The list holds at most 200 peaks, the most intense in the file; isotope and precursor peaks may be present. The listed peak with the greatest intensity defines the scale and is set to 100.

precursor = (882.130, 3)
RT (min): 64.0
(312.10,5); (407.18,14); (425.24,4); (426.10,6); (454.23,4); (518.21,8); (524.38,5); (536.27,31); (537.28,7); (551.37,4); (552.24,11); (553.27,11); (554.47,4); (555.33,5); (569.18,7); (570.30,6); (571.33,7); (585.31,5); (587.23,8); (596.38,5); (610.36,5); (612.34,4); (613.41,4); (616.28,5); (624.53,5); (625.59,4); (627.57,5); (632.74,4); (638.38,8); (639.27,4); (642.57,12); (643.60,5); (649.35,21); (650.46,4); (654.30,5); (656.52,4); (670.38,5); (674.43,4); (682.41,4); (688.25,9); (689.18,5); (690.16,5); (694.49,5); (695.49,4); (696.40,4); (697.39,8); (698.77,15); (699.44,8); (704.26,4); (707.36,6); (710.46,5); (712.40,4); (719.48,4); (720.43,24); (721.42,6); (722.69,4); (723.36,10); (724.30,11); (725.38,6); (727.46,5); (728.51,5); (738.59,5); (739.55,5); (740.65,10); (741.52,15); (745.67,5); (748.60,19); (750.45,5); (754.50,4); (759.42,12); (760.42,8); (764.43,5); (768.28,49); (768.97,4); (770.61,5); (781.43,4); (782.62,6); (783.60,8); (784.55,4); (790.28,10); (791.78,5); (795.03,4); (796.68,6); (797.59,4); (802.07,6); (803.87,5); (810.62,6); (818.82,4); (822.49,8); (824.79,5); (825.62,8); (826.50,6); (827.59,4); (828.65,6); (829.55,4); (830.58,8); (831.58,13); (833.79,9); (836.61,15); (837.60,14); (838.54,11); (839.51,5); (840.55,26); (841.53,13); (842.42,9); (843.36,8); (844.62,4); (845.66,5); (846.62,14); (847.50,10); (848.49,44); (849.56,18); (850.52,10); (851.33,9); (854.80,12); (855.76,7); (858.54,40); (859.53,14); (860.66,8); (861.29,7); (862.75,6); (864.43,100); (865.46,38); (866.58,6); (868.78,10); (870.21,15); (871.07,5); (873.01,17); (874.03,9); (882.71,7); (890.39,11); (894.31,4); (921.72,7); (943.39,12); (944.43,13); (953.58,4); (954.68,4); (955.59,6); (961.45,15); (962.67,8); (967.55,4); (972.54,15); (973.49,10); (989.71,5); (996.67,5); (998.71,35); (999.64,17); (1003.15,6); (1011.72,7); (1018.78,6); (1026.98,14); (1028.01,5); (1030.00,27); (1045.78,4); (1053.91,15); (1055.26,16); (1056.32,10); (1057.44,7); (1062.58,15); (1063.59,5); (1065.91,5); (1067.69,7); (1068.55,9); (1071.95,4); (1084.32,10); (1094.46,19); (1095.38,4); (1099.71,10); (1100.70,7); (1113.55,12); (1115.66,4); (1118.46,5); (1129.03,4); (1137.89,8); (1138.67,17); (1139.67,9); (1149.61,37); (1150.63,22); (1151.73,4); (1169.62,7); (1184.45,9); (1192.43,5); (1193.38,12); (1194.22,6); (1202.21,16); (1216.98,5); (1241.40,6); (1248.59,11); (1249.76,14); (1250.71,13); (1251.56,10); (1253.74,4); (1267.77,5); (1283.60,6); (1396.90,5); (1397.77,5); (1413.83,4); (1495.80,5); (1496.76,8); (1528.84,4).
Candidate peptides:
1) EISQETAVNPVDIVSTLQALQ(deam)M(ox)LK, high
Mods: deamidation on Q21 and oxidation on M22 | Formula: C114H194N28O41S | Theoretical neutral mass: 2643.3677 Da | Matched intensity: 26% | Bonds covered: 15 of 23 | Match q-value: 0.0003 | Protein match: Histone acetyltransferase KAT7 (KAT7, O95251) | Residues: 543-566 | Protein's organism: Homo sapiens
Peak annotations: 848.49 y7, 858.54 b8, 1149.61 y10, 998.71 b19^2, 536.27 y4, 720.43 y6, 1150.63 y10 13C, 649.35 y5, 748.60 b14^2, 849.56 y7 13C, 1055.26 b20^2, 961.45 y8, 698.77 b13^2, 972.54 b9, 1062.58 y9, 859.53 b8 13C, 407.18 y3, 944.43 a9 or y8-NH3, 759.42 b7, 642.57 b12^2, 1248.59 y11, 973.49 b9 13C, 688.25 b6, 587.23 b5, 537.28 y4 13C, 1283.60 b12, 721.42 y6 13C, 1063.59 y9 13C, 1495.80 b14, 650.46 y5 13C

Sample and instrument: The biological source of the sample is Homo sapiens. Conditions of this sample: strain: HEK293T; material: cells; treatment: bait: MALAT1-targeting guide RNA; method: CARPID proximity labelling, LC-MS/MS. Protease: trypsin. Expect fragment mass errors of up to 0.5 m/z.